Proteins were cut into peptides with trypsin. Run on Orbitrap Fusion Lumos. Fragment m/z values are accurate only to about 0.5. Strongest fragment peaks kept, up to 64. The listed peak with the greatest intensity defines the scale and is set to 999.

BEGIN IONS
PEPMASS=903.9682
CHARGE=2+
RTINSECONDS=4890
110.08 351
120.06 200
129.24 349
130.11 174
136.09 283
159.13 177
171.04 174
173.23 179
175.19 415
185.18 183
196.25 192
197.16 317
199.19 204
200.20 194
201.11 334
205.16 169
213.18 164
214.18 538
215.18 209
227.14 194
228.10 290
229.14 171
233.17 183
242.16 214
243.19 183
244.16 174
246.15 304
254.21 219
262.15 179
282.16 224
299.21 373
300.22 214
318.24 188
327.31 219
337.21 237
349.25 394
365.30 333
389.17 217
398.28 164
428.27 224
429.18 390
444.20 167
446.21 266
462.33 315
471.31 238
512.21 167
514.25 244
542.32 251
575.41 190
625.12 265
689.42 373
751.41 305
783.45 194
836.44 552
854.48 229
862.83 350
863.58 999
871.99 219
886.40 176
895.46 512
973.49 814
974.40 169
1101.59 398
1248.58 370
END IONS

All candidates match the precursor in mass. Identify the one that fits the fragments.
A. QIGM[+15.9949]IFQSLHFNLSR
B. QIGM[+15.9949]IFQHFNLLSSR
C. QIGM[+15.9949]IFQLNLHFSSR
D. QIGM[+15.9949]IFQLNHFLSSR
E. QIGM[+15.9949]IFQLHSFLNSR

Answer: B
b and y ions matched: 12 for A, 15 for B, 11 for C, 12 for D and 11 for E.

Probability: 99%
Identified fragments: {"175.19": "y1", "262.15": "y2", "349.25": "y3", "462.33": "y4", "575.41": "y5", "689.42": "y6", "836.44": "y7", "973.49": "y8", "1101.59": "y9", "1248.58": "y10", "625.12": "y10(2+)", "783.45": "y13(2+)", "242.16": "b2", "299.21": "b3", "446.21": "b4", "444.20": "y4-H2O", "282.16": "b3-NH3", "428.27": "b4-H2O", "429.18": "b4-NH3", "542.32": "b5-NH3", "214.18": "a2", "895.46": "parent-H2O(2+)", "110.08": "Imm-H", "120.06": "Imm-F", "974.40": "y8+i"}